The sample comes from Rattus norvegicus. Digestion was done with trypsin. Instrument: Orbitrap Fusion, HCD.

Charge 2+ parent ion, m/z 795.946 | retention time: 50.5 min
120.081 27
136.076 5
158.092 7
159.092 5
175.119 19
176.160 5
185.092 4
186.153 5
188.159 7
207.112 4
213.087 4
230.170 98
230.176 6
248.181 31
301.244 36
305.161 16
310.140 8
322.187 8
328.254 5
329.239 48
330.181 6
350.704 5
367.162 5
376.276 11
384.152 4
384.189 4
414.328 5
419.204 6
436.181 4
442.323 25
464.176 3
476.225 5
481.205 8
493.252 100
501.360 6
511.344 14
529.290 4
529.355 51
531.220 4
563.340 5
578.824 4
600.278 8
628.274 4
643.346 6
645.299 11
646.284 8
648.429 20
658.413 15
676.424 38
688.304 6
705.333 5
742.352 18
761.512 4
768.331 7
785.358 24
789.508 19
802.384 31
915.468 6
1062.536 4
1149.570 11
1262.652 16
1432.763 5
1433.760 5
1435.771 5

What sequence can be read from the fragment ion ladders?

Since the precursor at m/z 795.946 has charge 2+, its neutral mass is 1589.877 Da.

The y series is read from the C-terminus and starts from water plus a proton (19.018):
y1 175.119: +156.101 = R
y2 322.187: +147.068 = F
y4 493.252: +171.065 = perhaps G + N (order unknown)
y6 705.333: +212.081 = perhaps D + P (order unknown)
y7 802.384: +97.051 = P
y8 915.468: +113.084 = L/I
y9 1062.536: +147.068 = F
y10 1149.570: +87.034 = S
y11 1262.652: +113.082 = L/I
Step from the last y ion to MH+: 328.23 = V with the terminal +229.16

b series, read from the N-terminus, beginning at a proton (1.007):
b1 329.239: +328.232 = V with the terminal +229.16
b2 442.323: +113.084 = L/I
b3 529.355: +87.032 = S
b4 676.424: +147.069 = F
b5 789.508: +113.084 = L/I

The steps fix [TMT6plex]-VLSFLP<gap 212.081><gap 171.065>FR, where a mass stands for residues that they leave open. I and L are not distinguished.

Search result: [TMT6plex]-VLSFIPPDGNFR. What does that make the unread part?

Gap 212.081 -> PD (212.080)
Gap 171.065 -> GN (171.064)
The peptide's calculated mass is 1589.877 Da.

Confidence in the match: 99%
Assigned peaks:
175.119,y1 +R
322.187,y2 +F
493.252,y4 +GN
705.333,y6 +PD
802.384,y7 +P
915.468,y8 +I
1062.536,y9 +F
1149.570,y10 +S
1262.652,y11 +L
329.239,b1 +[TMT6plex]-V
442.323,b2 +L
529.355,b3 +S
676.424,b4 +F
789.508,b5 +I
158.092,y1-NH3
305.161,y2-NH3
419.204,y3-NH3
476.225,y4-NH3
688.304,y6-NH3
785.358,y7-NH3
511.344,b3-H2O
658.413,b4-H2O
301.244,a1
414.328,a2
501.360,a3
648.429,a4
761.512,a5
185.092,int(PD-CO)
213.087,int(PD)
310.140,int(PPD)
367.162,int(PPDG)
384.152,int(PDGN)
481.205,int(PPDGN)
531.220,int(PDGNF)
628.274,int(PPDGNF)
120.081,immonium F
230.170,tag ion